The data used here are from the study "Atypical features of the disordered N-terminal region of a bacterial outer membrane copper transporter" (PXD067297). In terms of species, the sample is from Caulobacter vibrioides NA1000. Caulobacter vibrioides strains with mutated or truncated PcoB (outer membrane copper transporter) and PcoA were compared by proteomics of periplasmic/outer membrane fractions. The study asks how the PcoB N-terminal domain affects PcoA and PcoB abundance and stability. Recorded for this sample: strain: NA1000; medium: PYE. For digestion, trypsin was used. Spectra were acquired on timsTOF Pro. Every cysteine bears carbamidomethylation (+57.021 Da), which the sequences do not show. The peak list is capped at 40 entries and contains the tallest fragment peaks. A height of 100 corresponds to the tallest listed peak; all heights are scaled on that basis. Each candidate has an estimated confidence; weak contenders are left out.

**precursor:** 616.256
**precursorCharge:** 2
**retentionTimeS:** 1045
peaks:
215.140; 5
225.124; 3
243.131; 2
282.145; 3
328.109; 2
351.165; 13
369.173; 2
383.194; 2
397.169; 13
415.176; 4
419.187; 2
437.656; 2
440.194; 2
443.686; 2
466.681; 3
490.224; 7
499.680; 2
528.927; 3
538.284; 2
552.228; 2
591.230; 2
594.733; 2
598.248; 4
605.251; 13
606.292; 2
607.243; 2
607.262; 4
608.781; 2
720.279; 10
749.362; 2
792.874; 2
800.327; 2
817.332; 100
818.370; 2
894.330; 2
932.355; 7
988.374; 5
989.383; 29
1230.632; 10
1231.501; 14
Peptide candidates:
#1 ELGDPDDARDE [99%]
Modifications: none; Monoisotopic mass: 1230.5000 Da; Cleavages seen: 7 of 10; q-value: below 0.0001; Protein: Lon protease (lon, B8GX12); Protein's organism: Caulobacter vibrioides; Precursor neutral mass: 1230.497 Da; Cleavage: one end was not made by the enzyme; Stretches of unproven order: E1-L2, R9-E11
Assignments: [(419.187, "y3"), (490.224, "y4"), (605.251, "y5"), (720.279, "y6"), (817.332, "y7"), (932.355, "y8"), (466.681, "y8++"), (989.383, "y9"), (243.131, "b2"), (415.176, "b4"), (225.124, "b2-H2O"), (282.145, "b3-H2O"), (397.169, "b4-H2O"), (215.140, "a2"), (607.243, "precursor-H2O++"), (1231.501, "precursor"), (383.194, "int(LGDP)")]